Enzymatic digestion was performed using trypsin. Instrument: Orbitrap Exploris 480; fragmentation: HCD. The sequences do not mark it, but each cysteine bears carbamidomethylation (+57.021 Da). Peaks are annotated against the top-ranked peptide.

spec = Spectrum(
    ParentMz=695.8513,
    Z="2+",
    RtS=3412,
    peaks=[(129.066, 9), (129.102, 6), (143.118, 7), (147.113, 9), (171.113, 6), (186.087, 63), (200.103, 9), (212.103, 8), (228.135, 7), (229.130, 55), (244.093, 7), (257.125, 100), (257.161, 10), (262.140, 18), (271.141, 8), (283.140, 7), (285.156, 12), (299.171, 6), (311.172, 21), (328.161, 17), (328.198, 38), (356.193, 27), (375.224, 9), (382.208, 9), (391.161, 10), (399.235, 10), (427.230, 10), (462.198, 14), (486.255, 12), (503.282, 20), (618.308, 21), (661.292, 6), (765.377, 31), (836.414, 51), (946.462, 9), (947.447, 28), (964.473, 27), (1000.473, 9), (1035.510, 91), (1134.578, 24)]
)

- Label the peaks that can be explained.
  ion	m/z
y_1 +K	147.113
y_2 +D	262.140
y_3 +I	375.224
y_4 +Q	503.282
y_5 +D	618.308
y_6 +F	765.377
y_7 +A	836.414
y_8 +Q	964.473
y_9 +A	1035.510
y_10 +V	1134.578
b_2 +AG	129.066
b_3 +G	186.087
b_4 +A	257.125
b_5 +V	356.193
b_6 +A	427.230
y_1-H2O	129.102
y_4-NH3	486.255
y_8-H2O	946.462
y_8-NH3	947.447
a_4	229.130
a_5	328.198
a_6	399.235
int. AV-CO	143.118
int. AV	171.113
int. AQ	200.103
int. GAV	228.135
int. DQ	244.093
int. AQA	271.141
int. GGAV	285.156
int. VAQ	299.171
int. FDQ	391.161
int. QAFD	462.198

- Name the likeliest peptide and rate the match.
  AGGAVAQAFDQIDK (very strong)

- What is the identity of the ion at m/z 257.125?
  The annotation at m/z 257.125 is b_4, which stands for the first 4 residues (AGGA), charge 1+.